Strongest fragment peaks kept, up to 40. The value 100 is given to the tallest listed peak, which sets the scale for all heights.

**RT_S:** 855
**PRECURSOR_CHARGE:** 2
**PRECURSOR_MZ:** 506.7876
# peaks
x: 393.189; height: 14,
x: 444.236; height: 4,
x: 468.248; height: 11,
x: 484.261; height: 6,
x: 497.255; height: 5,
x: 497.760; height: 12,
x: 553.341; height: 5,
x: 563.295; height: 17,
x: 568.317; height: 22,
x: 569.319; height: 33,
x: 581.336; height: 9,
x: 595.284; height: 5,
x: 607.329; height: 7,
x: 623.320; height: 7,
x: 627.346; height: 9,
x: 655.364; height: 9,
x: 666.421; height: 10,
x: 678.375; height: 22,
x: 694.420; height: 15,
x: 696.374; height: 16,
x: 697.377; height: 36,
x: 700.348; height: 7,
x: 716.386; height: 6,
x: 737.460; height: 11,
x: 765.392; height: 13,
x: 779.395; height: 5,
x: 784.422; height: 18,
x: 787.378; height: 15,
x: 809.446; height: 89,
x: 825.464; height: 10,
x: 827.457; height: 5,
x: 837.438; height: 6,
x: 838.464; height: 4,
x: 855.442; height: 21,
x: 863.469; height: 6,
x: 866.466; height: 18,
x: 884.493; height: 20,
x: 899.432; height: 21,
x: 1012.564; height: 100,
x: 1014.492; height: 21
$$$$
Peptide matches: {"VDPRLIDGK": 0.85}
Elemental formula: C44H77N13O14
Theoretical neutral mass: 1011.5713 Da
Precursor mass error: -10.5 ppm
Share of listed intensity explained: 39%
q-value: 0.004
Species: Homo sapiens
Neutral mass: 1011.561 Da
Order not shown by the fragments: V1-R4
Ions assigned: {"b4": 468.248, "a5": 553.341, "b5": 581.336, "a6": 666.421, "b6": 694.420, "b7": 809.446, "a8": 838.464, "b8": 866.466, "precursor": 1012.564}

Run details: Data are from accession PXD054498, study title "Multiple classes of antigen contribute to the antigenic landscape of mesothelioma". Derived from Homo sapiens. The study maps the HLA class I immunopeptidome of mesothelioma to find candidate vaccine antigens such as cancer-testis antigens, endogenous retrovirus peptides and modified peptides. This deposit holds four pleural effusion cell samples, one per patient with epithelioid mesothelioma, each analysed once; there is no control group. Sample conditions: material: pleural effusion cells; clinical group: epithelioid malignant pleural mesothelioma; extract: HLA class I peptides (W6/32 immunoprecipitation). Undigested sample; no protease applied. These spectra were measured on Bruker Daltonics timsTOF series.